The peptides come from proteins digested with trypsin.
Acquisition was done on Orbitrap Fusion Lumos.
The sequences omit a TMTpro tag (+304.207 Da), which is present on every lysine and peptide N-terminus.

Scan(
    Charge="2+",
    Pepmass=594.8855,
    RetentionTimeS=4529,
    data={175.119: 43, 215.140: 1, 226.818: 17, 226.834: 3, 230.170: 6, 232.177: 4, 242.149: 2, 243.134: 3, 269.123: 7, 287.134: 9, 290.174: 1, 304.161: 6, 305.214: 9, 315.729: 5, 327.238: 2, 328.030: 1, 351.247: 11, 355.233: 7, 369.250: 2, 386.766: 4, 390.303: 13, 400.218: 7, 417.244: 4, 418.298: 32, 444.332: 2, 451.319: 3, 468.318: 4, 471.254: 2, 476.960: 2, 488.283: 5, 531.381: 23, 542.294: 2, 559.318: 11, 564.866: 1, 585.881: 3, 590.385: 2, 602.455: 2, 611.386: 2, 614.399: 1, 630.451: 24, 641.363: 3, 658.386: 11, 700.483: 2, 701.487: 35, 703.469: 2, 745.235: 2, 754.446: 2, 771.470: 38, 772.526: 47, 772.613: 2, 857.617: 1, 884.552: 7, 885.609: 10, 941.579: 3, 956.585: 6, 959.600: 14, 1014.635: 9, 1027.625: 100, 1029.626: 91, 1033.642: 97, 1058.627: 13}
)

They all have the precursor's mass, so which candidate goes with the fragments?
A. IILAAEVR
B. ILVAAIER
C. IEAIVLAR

Candidate B.

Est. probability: 0.99
Labelled peaks: 175.119 is y1; 215.140 is internal-IE-CO; 242.149 is internal-VAA; 243.134 is internal-IE; 287.134 is y2-NH3; 304.161 is y2; 305.214 is whole tag; 355.233 is internal-LVAA; 390.303 is a1; 400.218 is y3-NH3; 417.244 is y3; 418.298 is b1; 471.254 is y4-NH3; 488.283 is y4; 531.381 is b2; 542.294 is y5-NH3; 559.318 is y5; 585.881 is precursor-H2O^2; 602.455 is a3; 630.451 is b3; 641.363 is y6-NH3; 658.386 is y6; 701.487 is b4; 754.446 is y7-NH3; 771.470 is y7; 772.526 is b5; 857.617 is a6; 885.609 is b6